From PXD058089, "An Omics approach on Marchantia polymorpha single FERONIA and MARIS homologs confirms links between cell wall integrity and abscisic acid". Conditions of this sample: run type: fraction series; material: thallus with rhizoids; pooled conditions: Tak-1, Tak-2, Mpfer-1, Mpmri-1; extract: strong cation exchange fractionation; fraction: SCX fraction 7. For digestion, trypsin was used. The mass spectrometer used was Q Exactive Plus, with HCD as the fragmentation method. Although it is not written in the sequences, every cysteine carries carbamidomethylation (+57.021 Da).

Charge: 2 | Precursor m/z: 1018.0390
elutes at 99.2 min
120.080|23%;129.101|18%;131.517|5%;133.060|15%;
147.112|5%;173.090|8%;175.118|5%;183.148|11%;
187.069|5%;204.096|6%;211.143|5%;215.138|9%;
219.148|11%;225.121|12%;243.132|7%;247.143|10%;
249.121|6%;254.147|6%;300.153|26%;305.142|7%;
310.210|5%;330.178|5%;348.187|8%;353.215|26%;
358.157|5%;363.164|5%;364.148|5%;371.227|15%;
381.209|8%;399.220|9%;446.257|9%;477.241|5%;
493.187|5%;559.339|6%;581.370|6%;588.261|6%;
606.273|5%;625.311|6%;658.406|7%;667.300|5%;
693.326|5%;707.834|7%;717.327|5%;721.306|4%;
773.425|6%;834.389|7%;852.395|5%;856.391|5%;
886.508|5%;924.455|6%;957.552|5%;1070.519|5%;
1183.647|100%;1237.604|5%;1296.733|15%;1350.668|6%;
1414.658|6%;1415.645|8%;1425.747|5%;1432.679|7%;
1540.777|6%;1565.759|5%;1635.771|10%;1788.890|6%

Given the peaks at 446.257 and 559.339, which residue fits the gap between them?
Taking the difference yields 113.082, in agreement with leucine or isoleucine (L/I), residue mass 113.084.

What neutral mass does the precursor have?
The m/z less the proton mass (1.00728), all multiplied by 2, is 2034.063 Da.

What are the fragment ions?
147.112 -> y1, 446.257 -> y4, 559.339 -> y5, 658.406 -> y6, 773.425 -> y7, 886.508 -> y8, 957.552 -> y9, 1183.647 -> y11, 1296.733 -> y12, 1540.777 -> y14, 1788.890 -> y16, 247.143 -> b2, 348.187 -> b3, 852.395 -> b7, 129.101 -> y1-H2O, 371.227 -> y3-H2O, 330.178 -> b3-H2O, 477.241 -> b4-H2O, 721.306 -> b6-H2O, 834.389 -> b7-H2O, 219.148 -> a2, 183.148 -> int(LP-CO), 187.069 -> int(GE), 211.143 -> int(LP), 215.138 -> int(EL-CO), 225.121 -> int(EL-H2O), 243.132 -> int(EL), 249.121 -> int(FT), 300.153 -> int(ALD), 358.157 -> int(DEL), 364.148 -> int(TFD), 399.220 -> int(ALDV), 493.187 -> int(TFDE), 625.311 -> int(PEALDV), 120.080 -> immonium F

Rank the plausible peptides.
VFTFDELPEALDVIGEIK, probability 99%

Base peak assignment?
The peak at m/z 1183.647 is the ion y11, which here means the last 11 residues (PEALDVIGEIK), charge 1+.